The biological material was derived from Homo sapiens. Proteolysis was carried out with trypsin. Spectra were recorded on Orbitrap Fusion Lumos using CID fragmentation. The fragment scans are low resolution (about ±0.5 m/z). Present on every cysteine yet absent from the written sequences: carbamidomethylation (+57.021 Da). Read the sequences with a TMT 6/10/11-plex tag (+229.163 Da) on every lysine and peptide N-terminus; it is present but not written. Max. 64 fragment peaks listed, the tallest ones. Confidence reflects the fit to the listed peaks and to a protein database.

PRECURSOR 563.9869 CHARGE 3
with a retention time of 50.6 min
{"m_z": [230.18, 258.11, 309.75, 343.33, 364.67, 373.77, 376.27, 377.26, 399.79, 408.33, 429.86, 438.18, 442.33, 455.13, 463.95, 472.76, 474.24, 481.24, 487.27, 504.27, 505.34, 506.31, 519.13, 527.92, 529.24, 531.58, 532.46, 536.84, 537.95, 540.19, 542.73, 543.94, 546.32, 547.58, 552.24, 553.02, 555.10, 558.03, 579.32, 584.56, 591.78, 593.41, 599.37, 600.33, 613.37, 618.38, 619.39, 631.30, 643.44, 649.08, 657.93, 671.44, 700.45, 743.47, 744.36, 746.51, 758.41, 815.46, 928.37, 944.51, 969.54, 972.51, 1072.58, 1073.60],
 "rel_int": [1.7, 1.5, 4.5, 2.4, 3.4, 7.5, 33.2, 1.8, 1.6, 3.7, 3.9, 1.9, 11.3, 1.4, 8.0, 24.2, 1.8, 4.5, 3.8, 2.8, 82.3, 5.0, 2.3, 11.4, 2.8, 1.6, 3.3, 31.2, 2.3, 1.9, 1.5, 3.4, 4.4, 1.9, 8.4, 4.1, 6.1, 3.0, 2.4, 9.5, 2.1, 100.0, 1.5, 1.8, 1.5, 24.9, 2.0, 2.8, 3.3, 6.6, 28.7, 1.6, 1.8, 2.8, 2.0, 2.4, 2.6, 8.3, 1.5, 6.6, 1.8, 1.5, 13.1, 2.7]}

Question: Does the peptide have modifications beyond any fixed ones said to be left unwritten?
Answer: Negative.

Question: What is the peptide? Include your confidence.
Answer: IVSNGDEQLEK (99%)

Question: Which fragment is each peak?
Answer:
- y3(2+), 309.75
- b1, 343.33
- y4(2+), 373.77
- y1, 376.27
- y1 M+1, 377.26
- b6(2+), 408.33
- b2, 442.33
- b7(2+), 472.76
- y2, 505.34
- y2 M+1, 506.31
- b8-H2O(2+), 527.92
- b3, 529.24
- b8(2+), 536.84
- b9-H2O(2+), 584.56
- b9(2+), 593.41
- y3, 618.38
- y3 M+1, 619.39
- b4, 643.44
- b10(2+), 657.93
- b5, 700.45
- y4, 746.51
- b6, 815.46
- b7, 944.51
- b8, 1072.58
- b8 M+1, 1073.60

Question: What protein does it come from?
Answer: Rab GTPase-activating protein 1-like (RABGAP1L, Q5R372), residues 47 to 57.

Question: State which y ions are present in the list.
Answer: y1, y2, y3 and y4.